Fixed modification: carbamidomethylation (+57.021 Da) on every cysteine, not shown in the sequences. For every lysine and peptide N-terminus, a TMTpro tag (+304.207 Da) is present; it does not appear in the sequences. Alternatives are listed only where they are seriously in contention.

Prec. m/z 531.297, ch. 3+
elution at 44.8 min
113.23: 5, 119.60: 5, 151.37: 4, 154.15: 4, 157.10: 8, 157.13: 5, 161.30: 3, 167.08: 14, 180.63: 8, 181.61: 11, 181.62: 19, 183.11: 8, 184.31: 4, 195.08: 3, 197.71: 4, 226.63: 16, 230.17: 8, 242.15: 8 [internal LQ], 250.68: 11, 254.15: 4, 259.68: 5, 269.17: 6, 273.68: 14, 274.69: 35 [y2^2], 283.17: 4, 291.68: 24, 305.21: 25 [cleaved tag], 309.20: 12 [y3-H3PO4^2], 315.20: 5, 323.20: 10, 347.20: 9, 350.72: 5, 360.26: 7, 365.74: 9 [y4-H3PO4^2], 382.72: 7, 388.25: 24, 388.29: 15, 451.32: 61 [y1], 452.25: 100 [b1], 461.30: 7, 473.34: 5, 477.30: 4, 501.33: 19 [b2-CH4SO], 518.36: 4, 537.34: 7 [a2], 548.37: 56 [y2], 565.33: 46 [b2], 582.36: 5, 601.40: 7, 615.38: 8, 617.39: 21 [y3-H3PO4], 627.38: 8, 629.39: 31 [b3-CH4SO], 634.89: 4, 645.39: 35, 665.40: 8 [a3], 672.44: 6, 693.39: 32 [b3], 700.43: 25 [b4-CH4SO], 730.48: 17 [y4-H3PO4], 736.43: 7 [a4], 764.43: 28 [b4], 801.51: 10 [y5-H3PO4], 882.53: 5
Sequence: M(+15.99)LQAIS(+79.97)PK
Reliability: 0.90
Close rivals: M(+15.99)LQALS(+79.97)PK (0.05)
Mods: oxidation on M1 and phosphorylation on S6
Monoisotopic mass: 1590.8702 Da
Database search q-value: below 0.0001
Order not fixed by the main ion series: I5-S6

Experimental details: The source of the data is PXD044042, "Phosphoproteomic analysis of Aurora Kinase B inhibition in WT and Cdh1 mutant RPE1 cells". Origin (species): Homo sapiens. Conditions of this sample: strain: RPE1; material: cells; tmt mix: wild type and Cdh1 mutant, barasertib and untreated. Digestion: trypsin. The mass spectrometer used was Orbitrap Eclipse, with HCD as the fragmentation method.